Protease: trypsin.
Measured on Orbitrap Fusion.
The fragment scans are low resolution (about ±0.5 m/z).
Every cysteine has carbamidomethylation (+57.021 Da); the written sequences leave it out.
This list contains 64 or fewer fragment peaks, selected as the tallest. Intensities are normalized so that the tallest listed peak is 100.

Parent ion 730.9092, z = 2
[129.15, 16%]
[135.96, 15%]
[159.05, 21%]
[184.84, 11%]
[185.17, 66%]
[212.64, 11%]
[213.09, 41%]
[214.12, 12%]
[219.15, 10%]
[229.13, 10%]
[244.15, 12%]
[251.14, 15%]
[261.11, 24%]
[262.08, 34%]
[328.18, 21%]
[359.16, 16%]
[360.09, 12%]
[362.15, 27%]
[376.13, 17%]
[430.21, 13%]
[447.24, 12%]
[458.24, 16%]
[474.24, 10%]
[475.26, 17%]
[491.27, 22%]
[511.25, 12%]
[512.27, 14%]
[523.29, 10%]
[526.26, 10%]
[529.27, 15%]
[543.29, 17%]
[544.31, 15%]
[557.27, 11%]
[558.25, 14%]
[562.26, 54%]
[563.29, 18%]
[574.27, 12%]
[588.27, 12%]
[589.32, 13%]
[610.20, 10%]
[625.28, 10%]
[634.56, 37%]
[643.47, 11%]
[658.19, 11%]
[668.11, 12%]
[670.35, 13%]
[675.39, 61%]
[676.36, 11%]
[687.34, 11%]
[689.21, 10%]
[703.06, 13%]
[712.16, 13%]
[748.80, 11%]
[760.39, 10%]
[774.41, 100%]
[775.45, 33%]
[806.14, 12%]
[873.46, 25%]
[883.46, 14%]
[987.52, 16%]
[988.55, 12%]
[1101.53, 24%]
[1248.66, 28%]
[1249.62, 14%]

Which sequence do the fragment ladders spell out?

Precursor m/z 730.9092, charge 2+, neutral mass 1459.804 Da.

From a start of water plus a proton (19.018), the y ions read from the C-terminal end:
y2 261.11: +242.09 = possibly E + L/I, or K/Q + N (order not shown)
y3 362.15: +101.04 = T
y4 491.27: +129.12 = E
y5 562.26: +70.99 = A
y6 675.39: +113.13 = L/I
y7 774.41: +99.02 = V
y8 873.46: +99.05 = V
y9 987.52: +114.06 = N
y10 1101.53: +114.01 = N
y11 1248.66: +147.13 = F
MH+ minus the last y ion: 212.15 = possibly D + P, or L/I + V (order not shown)

b-ion series, N-terminus onward, starting at 1.007 (a proton):
b2 213.09: +212.08 = possibly D + P, or L/I + V (order not shown)
b4 474.24: +261.15 = possibly C(+57.02) + T, or F + N, or M(+15.99) + N (order not shown)
b5 588.27: +114.03 = N
b6 687.34: +99.07 = V

That gives [212.08]FNNVVLAET[242.09]; these steps do not settle the rest. Leu and Ile weigh the same, so both are written L.

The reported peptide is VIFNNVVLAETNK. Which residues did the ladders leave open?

212.08 = VI (calculated 212.152)
242.09 = NK (calculated 242.138)
Its calculated mass is 1459.803 Da, and the precursor gives 1459.804.

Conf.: very strong, 99%
Ion assignments: y2 261.11, y3 362.15, y4 491.27, y5 562.26, y6 675.39, y7 774.41, y8 873.46, y9 987.52, y10 1101.53, y11 1248.66, b2 213.09, b4 474.24, b5 588.27, b6 687.34, y1-H2O 129.15, b6-NH3 670.35, a2 185.17, y5 isotope 563.29, y6 isotope 676.36, y7 isotope 775.45, y9 isotope 988.55, y11 isotope 1249.62